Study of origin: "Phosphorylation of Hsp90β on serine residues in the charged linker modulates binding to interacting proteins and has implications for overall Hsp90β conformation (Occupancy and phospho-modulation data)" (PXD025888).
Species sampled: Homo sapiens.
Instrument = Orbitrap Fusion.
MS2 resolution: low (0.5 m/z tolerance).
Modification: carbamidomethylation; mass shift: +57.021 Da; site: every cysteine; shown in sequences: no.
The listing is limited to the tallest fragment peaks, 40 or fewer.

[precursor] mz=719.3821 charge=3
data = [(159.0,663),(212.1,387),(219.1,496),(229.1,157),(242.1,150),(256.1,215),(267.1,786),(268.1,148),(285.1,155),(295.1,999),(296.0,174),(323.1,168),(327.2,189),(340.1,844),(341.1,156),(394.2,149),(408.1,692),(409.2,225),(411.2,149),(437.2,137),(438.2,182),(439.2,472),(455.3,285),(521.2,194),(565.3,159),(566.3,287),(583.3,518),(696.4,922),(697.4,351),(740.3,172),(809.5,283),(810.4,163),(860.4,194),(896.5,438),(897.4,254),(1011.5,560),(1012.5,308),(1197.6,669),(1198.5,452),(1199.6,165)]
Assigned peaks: 256.1 is y2, 327.2 is y3, 455.3 is y4, 583.3 is y5, 696.4 is y6, 809.5 is y7, 896.5 is y8, 1011.5 is y9, 1197.6 is y10, 295.1 is b2, 408.1 is b3, 521.2 is b4, 860.4 is b7, 437.2 is y4-H2O, 438.2 is y4-NH3, 565.3 is y5-H2O, 566.3 is y5-NH3, 267.1 is a2, 159.0 is imm(W), 409.2 is b3 M+1, 697.4 is y6 M+1, 810.4 is y7 M+1, 897.4 is y8 M+1, 1012.5 is y9 M+1, 1198.5 is y10 M+1
Peptide: YMLLPNQVWDSIIQQATK[Label:13C(6)15N(2)] [99%]
Chemical formula: C92[13C]6H154N22[15N]2O28S | Matched intensity: 72% | Protein match: Exportin-1 (XPO1, O14980) | Taxon: Homo sapiens | Neutral mass: 2155.124 Da | Residues the ladder does not order: Y1-M2, P5-Q7, T17-K18